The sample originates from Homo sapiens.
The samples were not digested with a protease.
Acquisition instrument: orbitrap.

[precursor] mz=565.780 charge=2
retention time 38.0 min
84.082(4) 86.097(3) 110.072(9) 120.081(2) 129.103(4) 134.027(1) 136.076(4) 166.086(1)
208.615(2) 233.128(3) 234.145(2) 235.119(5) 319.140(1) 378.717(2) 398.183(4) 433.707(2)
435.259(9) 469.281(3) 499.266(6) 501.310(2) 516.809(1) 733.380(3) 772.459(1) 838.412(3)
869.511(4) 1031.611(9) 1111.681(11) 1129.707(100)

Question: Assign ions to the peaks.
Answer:
166.086: y1 +F
499.266: y4 +PHV
733.380: y6 +PH
398.183: b3 +PYH
433.707: b7^2
233.128: a2
110.072: imm. H
120.081: imm. F
136.076: imm. Y

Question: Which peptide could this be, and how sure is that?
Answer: PYHPHPHVF (confidence 0.99)

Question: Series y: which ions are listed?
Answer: y1, y4 and y6.

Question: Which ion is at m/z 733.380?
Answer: m/z 733.380 is due to y6, that is, the last 6 residues (PHPHVF), charge 1+.